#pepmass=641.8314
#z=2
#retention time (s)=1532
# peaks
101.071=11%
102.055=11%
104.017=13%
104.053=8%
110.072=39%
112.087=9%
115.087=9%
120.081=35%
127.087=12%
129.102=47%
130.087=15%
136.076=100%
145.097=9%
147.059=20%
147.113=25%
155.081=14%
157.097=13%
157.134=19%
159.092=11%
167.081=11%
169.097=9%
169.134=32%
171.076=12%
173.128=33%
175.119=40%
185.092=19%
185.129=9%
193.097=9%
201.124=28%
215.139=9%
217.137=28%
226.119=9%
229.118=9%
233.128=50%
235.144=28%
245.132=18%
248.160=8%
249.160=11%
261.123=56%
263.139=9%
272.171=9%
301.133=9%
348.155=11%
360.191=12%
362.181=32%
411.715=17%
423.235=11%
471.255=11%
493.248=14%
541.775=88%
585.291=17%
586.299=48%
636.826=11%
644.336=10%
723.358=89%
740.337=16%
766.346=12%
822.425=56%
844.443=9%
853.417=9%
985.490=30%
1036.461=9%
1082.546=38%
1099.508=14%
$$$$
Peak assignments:
m/z 175.119: y(1)
m/z 423.235: y(3)
m/z 586.299: y(4)
m/z 723.358: y(5)
m/z 362.181: y(5) 2+
m/z 822.425: y(6)
m/z 411.715: y(6) 2+
m/z 985.490: y(7)
m/z 493.248: y(7) 2+
m/z 1082.546: y(8)
m/z 541.775: y(8) 2+
m/z 585.291: y(9) 2+
m/z 201.124: b(2)
m/z 173.128: a(2)
m/z 157.097: internal SP-CO
m/z 167.081: internal SP-H2O
m/z 185.092: internal SP
m/z 233.128: internal PY-CO
m/z 235.144: internal YV-CO
m/z 261.123: internal PY
m/z 263.139: internal YV
m/z 348.155: internal SPY
m/z 360.191: internal PYV
m/z 110.072: imm. H
m/z 112.087: imm. R-NH3
m/z 120.081: imm. F
m/z 136.076: imm. Y
Plausible peptides:
- LSPYVHYTFR (confidence 99%)
Formula: C62H87N15O15
Calculated monoisotopic mass: 1281.6506 Da
Precursor mass error: -1.8 ppm
Explained intensity: 65%
Cleavages seen: 8 of 9
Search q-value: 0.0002
Precursor neutral mass: 1281.648 Da
Order not shown by the fragments: T8-F9

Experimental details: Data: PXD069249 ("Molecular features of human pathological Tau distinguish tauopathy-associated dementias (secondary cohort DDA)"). In terms of species, the sample is from Homo sapiens. The digestion used trypsin. Run on Q Exactive HF, fragmented with HCD.